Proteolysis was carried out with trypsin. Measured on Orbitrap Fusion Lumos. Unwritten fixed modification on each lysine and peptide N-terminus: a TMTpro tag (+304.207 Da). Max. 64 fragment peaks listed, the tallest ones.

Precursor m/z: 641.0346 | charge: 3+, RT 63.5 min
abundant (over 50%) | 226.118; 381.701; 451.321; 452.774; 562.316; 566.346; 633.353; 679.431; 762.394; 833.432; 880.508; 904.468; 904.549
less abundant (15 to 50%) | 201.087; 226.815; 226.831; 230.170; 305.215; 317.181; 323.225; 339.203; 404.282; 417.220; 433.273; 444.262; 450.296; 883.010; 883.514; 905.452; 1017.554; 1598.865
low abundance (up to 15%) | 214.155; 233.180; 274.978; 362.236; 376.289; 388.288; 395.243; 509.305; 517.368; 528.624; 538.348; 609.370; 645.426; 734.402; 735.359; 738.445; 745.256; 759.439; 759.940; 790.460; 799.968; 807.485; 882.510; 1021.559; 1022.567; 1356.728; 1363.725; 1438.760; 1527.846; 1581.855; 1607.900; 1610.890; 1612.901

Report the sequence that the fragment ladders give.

Converting the precursor at m/z 641.0346 (3+) to neutral mass gives 1920.082 Da.

y ions read from the C-terminal end; the starting point is water plus a proton (19.018):
y1 451.321: +432.303 = K(+304.21)
y2 566.346: +115.025 = D
y3 679.431: +113.085 = L/I
y4 807.485: +128.054 = Q
y5 904.549: +97.064 = P
From the end of the y ladder to the whole peptide (MH+): 1016.54 = a gap (residues unknown)

b series, read from the N-terminus, beginning at a proton (1.007):
b1 362.236: +361.229 = G with the terminal +304.21
b2 433.273: +71.037 = A
b3 562.316: +129.043 = E
b4 633.353: +71.037 = A
b5 762.394: +129.041 = E
b6 833.432: +71.038 = A
b7 904.468: +71.036 = A
b8 1017.554: +113.086 = L/I

This spectrum was matched to GAEAEAAIPQIDK, which has a computed mass of 1920.081 Da. Caveat: nothing in these steps tells L from I.

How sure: 99%
Peak identities: y1 +K 451.321, y2 +D 566.346, y3 +I 679.431, y4 +Q 807.485, y5 +P 904.549, y5(2+) 452.774, b1 +G 362.236, b2 +A 433.273, b3 +E 562.316, b4 +A 633.353, b5 +E 762.394, b6 +A 833.432, b7 +A 904.468, b8 +I 1017.554, y4-17 790.460, y4-18(2+) 395.243, y5-17(2+) 444.262, a5 734.402, AE internal 201.087, PQ internal 226.118, IPQ internal 339.203, cleaved tag 305.215